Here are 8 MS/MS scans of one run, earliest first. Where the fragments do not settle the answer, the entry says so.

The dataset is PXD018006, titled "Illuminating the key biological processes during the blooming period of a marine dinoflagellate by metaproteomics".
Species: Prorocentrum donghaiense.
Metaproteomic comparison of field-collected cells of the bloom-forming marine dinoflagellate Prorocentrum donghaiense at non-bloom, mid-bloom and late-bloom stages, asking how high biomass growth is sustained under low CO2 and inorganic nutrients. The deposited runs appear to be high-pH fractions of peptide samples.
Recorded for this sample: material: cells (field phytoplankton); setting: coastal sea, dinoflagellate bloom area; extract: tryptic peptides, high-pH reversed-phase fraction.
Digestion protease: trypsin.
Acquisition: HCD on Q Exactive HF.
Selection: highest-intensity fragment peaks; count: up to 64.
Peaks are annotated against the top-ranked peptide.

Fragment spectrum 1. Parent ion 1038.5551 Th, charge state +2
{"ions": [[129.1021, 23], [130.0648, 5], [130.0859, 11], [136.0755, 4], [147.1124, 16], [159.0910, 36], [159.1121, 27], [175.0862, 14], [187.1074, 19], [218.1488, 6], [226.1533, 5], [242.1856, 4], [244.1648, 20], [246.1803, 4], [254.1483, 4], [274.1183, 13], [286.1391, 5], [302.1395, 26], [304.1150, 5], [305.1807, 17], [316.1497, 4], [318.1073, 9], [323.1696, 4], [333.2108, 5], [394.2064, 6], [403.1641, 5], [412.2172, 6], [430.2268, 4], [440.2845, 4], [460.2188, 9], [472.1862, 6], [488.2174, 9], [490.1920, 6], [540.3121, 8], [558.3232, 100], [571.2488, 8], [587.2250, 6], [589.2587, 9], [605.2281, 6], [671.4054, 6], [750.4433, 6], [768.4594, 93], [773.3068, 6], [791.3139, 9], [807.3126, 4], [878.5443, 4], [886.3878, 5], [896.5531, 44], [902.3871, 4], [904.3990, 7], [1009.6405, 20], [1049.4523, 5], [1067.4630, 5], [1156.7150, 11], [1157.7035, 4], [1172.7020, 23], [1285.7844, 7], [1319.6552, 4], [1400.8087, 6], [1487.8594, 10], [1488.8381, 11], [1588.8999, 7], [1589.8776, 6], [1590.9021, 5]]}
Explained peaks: -
Likeliest peptide: no peptide assigned

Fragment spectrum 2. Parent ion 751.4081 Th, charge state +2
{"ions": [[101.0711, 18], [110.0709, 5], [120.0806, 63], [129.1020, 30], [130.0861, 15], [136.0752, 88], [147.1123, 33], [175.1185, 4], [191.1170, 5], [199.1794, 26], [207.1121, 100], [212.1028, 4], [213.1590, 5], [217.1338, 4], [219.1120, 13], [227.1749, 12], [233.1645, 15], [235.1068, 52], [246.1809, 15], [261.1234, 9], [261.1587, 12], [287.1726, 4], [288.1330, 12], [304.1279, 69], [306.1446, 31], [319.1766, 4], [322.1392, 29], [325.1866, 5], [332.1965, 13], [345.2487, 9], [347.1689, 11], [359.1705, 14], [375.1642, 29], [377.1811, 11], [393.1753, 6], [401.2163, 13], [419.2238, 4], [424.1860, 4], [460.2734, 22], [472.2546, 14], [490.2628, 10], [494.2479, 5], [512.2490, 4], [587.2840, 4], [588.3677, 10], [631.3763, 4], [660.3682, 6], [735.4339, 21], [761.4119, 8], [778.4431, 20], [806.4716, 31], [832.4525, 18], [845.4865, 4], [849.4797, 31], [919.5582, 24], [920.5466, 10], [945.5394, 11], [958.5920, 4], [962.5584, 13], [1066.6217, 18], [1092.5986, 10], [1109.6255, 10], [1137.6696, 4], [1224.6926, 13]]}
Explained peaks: 120.0806 [F immonium], 129.1020 [y1-H2O], 130.0861 [y1-NH3], 136.0752 [Y immonium], 147.1123 [y1], 191.1170 [internal-AF-CO], 207.1121 [a2], 219.1120 [internal-AF], 233.1645 [internal-FL-CO], 235.1068 [b2], 246.1809 [y2], 261.1587 [internal-FL], 288.1330 [internal-SAF-H2O], 304.1279 [b3-H2O], 306.1446 [internal-SAF], 319.1766 [internal-FK(carb)], 322.1392 [b3], 332.1965 [internal-AFL], 345.2487 [y3], 375.1642 [b4-H2O], 393.1753 [b4], 460.2734 [y4], 631.3763 [y5], 761.4119 [y6-NH3], 778.4431 [y6], 832.4525 [y7-NH3], 849.4797 [y7], 945.5394 [y8-NH3], 962.5584 [y8], 1092.5986 [y9-NH3], 1109.6255 [y9]
Likeliest peptide: AYSAFLAFK(carb)DVVK (0.90)
Protein: Peridinin-chlorophyll a-binding protein (PCP, A0A2U8YM09); Order not shown by the fragments: A1-Y2

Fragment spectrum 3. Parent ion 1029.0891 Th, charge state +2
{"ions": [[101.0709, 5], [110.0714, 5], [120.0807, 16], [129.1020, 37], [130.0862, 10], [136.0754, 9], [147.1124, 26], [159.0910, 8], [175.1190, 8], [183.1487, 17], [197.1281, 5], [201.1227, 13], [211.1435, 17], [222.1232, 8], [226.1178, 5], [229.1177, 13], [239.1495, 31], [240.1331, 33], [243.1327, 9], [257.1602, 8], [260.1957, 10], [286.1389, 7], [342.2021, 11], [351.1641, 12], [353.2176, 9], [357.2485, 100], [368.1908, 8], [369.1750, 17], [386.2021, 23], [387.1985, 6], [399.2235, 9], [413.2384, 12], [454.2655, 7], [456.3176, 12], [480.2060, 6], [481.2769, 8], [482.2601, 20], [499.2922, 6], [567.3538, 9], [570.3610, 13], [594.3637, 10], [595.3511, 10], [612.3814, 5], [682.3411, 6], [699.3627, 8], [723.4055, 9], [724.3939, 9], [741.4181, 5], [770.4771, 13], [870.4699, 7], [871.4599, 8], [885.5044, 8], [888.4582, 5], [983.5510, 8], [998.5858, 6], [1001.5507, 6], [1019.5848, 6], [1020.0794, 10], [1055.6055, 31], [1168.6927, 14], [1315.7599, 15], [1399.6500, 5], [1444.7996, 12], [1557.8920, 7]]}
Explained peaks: 101.0709 [a1], 120.0807 [F immonium], 129.1020 [y1-H2O], 130.0862 [y1-NH3], 147.1124 [y1], 183.1487 [internal-PL-CO], 197.1281 [internal-VP], 201.1227 [internal-TV], 211.1435 [internal-PL], 229.1177 [internal-LD], 239.1495 [b2-H2O], 240.1331 [b2-NH3], 243.1327 [internal-EL], 257.1602 [b2], 260.1957 [y2], 286.1389 [internal-GLD], 357.2485 [y3], 368.1908 [b3-H2O], 369.1750 [b3-NH3], 386.2021 [b3], 399.2235 [internal-LGLD], 456.3176 [y4], 481.2769 [b4-H2O], 482.2601 [b4-NH3], 499.2922 [b4], 570.3610 [y5], 594.3637 [b5-H2O], 595.3511 [b5-NH3], 723.4055 [b6-H2O], 724.3939 [b6-NH3], 741.4181 [b6], 770.4771 [y7], 870.4699 [b7-H2O], 871.4599 [b7-NH3], 885.5044 [y8], 983.5510 [b8-H2O], 998.5858 [y9], 1019.5848 [p-H2O 2+], 1020.0794 [p-NH3 2+], 1055.6055 [y10], 1168.6927 [y11], 1315.7599 [y12], 1444.7996 [y13], 1557.8920 [y14]
Likeliest peptide: QKELLEFLGLDTVNVPLK selected as M+1 (0.99)
Order not shown by the fragments: Q1-K2, T12-V13

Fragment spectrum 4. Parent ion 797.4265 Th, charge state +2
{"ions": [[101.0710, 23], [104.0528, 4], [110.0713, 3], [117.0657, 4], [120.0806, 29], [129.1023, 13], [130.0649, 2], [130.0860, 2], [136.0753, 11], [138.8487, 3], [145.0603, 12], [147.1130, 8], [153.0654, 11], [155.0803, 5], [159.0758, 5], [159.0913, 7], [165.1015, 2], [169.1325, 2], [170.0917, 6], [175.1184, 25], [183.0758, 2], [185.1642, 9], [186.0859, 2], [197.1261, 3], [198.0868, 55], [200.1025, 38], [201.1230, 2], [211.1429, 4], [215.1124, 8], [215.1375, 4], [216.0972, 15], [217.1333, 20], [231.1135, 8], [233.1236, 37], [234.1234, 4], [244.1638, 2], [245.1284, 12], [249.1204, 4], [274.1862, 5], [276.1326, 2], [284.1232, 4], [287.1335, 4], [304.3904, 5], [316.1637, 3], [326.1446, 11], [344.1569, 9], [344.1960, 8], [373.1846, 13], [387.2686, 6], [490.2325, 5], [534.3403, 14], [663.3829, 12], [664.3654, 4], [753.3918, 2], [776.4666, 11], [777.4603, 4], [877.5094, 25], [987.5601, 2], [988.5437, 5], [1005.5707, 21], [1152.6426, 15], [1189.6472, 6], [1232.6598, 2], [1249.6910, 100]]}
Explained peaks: 101.0710 [Q immonium], 117.0657 [a2], 120.0806 [F immonium], 145.0603 [b2], 159.0758 [internal-SA], 175.1184 [y1], 197.1261 [internal-TL-H2O], 198.0868 [b3-H2O], 200.1025 [internal-AQ], 215.1375 [internal-TL], 216.0972 [b3], 217.1333 [internal-PF-CO], 245.1284 [internal-PF], 274.1862 [y2], 276.1326 [internal-FQ], 287.1335 [internal-SAQ], 326.1446 [b4-H2O], 344.1569 [b4], 373.1846 [internal-QPF], 387.2686 [y3], 534.3403 [y4], 663.3829 [y5], 776.4666 [y6], 877.5094 [y7], 987.5601 [y8-H2O], 988.5437 [y8-NH3], 1005.5707 [y8], 1152.6426 [y9], 1232.6598 [y10-NH3], 1249.6910 [y10]
Likeliest peptide: GSAQPFQTLEFLVR selected as M+1 (0.99)
Protein: Guanylate-binding protein N-terminal domain-containing protein (PCOR1329_LOCUS65283, A0ABN9W9K2); Order not shown by the fragments: G1-S2

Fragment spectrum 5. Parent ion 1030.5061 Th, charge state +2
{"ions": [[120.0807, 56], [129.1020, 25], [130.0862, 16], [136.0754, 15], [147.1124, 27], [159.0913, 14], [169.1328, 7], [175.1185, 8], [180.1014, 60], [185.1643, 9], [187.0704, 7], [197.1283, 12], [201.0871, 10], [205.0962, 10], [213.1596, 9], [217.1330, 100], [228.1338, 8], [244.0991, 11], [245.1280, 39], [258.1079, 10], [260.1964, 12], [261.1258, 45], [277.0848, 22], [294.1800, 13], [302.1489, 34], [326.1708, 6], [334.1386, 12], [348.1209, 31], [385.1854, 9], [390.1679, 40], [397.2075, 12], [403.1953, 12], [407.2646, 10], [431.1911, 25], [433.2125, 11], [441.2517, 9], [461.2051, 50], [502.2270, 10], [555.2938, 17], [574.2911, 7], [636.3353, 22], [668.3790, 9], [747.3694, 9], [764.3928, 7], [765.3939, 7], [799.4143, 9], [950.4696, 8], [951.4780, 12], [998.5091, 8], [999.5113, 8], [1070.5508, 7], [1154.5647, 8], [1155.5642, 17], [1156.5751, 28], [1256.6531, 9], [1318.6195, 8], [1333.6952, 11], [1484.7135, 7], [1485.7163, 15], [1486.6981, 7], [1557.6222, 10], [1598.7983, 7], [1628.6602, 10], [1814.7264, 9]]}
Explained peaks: 120.0807 [F immonium], 129.1020 [y1-H2O], 130.0862 [y1-NH3], 147.1124 [y1], 197.1283 [b2-CH4SO], 261.1258 [b2], 294.1800 [y2], 326.1708 [b3-CH4SO], 348.1209 [internal-M(ox)EA], 390.1679 [b3], 397.2075 [b4-CH4SO], 433.2125 [a4], 441.2517 [y3], 461.2051 [b4], 555.2938 [y4], 574.2911 [b5], 668.3790 [y5], 799.4143 [y6], 998.5091 [y8], 999.5113 [y8 M+1], 1156.5751 [y10], 1484.7135 [y13], 1485.7163 [y13 M+1], 1486.6981 [b14-NH3]
Likeliest peptide: IM(ox)EAINDVSAAQMLNFFK selected as M+2 (0.85); IM(ox)EAIN(deam)DVSAAQMLNFFK selected as M+1 (0.15)
Deamidation and a 13C precursor both add about 1 Da.
Order not shown by the fragments: I1-M2, N6-V8, S9-A10, A11-Q12

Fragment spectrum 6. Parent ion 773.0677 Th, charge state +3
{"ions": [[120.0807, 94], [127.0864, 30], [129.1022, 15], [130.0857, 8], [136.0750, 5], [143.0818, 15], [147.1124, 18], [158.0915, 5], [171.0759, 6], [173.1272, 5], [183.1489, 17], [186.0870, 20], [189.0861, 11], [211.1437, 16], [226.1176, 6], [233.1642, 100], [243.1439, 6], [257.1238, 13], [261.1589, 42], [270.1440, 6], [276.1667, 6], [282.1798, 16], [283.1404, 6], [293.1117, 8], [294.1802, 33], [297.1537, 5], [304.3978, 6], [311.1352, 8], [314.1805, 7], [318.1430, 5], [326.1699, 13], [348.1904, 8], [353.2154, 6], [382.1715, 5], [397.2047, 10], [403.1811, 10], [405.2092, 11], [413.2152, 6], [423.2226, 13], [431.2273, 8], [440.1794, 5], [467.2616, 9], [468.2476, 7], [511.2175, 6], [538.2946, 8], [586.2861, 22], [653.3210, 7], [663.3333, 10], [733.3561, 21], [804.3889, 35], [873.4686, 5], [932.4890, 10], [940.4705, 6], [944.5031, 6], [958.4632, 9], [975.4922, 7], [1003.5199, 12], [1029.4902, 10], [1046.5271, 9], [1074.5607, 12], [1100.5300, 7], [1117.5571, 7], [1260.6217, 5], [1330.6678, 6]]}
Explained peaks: 120.0807 [F immonium], 129.1022 [y1-H2O], 130.0857 [y1-NH3], 136.0750 [Y immonium], 143.0818 [internal-AA], 147.1124 [y1], 158.0915 [internal-AN-CO], 171.0759 [internal-ST-H2O], 183.1489 [internal-PL-CO], 186.0870 [internal-AN], 189.0861 [internal-ST], 211.1437 [internal-PL], 233.1642 [a2], 243.1439 [internal-AK(carb)], 257.1238 [internal-AAN], 261.1589 [b2], 282.1798 [internal-PLA], 293.1117 [internal-YE], 294.1802 [y2], 311.1352 [internal-FY], 314.1805 [internal-AAK(carb)], 326.1699 [internal-DPL], 348.1904 [b3], 353.2154 [internal-PLAA], 397.2047 [internal-DPLA], 403.1811 [internal-STVD], 405.2092 [y3-H2O], 423.2226 [y3], 431.2273 [b4-H2O], 440.1794 [internal-FYE], 467.2616 [internal-PLAAN], 511.2175 [internal-AFYE], 538.2946 [internal-PLAANA], 586.2861 [y4], 663.3333 [b6], 733.3561 [y5], 804.3889 [y6], 873.4686 [b8], 944.5031 [b9], 958.4632 [y7-NH3], 975.4922 [y7], 1046.5271 [y8], 1100.5300 [y9-NH3], 1117.5571 [y9]
Likeliest peptide: LFSTVDPLAANAAAK(carb)AFYEFK (0.90)
Protein: Peridinin-chlorophyll a-binding protein (PCP, A0A2U8YM09); Order not shown by the fragments: L1-F2, T4-D6, P7-L8, A10-A12

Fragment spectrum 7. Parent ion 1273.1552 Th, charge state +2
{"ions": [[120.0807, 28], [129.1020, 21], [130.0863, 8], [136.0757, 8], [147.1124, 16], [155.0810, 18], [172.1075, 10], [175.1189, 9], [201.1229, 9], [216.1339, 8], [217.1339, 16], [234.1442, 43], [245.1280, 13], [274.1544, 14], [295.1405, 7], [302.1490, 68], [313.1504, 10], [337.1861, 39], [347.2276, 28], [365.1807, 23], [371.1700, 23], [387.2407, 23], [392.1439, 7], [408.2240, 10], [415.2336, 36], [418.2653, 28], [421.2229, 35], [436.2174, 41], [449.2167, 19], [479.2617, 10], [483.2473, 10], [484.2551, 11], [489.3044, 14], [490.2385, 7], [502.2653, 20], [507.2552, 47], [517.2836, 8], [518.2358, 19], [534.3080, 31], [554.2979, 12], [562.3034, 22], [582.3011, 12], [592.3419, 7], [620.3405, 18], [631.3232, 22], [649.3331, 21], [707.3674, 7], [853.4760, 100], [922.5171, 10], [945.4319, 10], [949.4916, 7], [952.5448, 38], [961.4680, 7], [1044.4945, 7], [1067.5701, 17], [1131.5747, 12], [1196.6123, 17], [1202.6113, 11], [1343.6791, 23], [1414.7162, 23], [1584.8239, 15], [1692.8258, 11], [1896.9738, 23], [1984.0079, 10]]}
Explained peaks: 120.0807 [F immonium], 129.1020 [y1-H2O], 130.0863 [y1-NH3], 147.1124 [y1], 155.0810 [internal-PG], 201.1229 [internal-LS], 216.1339 [y2-H2O], 217.1339 [a2], 234.1442 [y2], 245.1280 [b2], 274.1544 [a3], 302.1490 [b3], 347.2276 [y3], 365.1807 [internal-PN(-nh3)GL], 392.1439 [internal-FED], 418.2653 [y4], 436.2174 [internal-PN(-nh3)GLA], 489.3044 [y5], 507.2552 [internal-PN(-nh3)GLAA], 853.4760 [y9], 952.5448 [y10], 1067.5701 [y11], 1131.5747 [b11], 1196.6123 [y12], 1202.6113 [b12], 1343.6791 [y13], 1414.7162 [y14], 1584.8239 [y16], 1692.8258 [b16]
Likeliest peptide: FPGM(ox)LSPSKGIAFEDVPN(-nh3)GLAALSK (0.65); something unlisted (0.35)

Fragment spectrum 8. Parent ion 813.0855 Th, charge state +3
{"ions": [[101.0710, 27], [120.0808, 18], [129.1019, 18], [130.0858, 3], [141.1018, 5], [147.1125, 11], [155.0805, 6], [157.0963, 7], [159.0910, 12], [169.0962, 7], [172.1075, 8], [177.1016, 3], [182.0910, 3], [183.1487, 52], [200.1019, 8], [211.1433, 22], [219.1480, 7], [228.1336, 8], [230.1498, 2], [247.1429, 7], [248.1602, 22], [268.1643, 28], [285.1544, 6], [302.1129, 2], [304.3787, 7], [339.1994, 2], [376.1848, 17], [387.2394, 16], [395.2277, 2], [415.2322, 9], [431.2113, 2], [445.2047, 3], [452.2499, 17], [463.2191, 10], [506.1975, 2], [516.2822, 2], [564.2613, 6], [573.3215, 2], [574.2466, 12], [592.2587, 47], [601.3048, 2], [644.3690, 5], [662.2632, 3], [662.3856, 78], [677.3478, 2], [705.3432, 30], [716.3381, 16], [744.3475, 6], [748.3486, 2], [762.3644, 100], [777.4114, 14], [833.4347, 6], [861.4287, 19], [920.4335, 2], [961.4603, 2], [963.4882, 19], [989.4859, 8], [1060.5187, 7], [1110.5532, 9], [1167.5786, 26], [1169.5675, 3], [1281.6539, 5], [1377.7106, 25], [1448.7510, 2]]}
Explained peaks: -
Likeliest peptide: not identified